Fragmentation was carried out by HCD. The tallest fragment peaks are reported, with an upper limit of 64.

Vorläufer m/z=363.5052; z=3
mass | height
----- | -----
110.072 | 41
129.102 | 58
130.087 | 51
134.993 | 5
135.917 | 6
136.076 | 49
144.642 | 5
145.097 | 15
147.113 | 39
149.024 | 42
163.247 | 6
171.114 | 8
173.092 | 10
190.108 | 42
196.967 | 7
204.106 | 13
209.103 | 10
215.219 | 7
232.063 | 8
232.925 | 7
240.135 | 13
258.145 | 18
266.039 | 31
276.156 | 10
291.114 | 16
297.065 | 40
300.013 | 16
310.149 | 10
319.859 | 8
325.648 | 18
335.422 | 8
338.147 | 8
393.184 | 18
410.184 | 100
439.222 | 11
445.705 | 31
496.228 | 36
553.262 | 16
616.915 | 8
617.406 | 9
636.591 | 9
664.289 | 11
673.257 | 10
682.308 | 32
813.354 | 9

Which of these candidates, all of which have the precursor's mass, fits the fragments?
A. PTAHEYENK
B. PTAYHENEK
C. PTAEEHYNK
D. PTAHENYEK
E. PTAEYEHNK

D
Matching the b and y ions to the spectrum gives 7 for A, 6 for B, 4 for C, 11 for D and 4 for E.

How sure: secure
Fragment matches:
mz,ion
147.113,y1
276.156,y2
439.222,y3
553.262,y4
682.308,y5
410.184,y6++
445.705,y7++
496.228,y8++
204.106,b4++
325.648,b6++
813.354,b7
129.102,y1-H2O
130.087,y1-NH3
258.145,y2-H2O
664.289,y5-H2O
171.114,a2
145.097,internal TA-CO
173.092,internal TA
209.103,internal AH
310.149,internal TAH
338.147,internal AHE
110.072,immonium H
136.076,immonium Y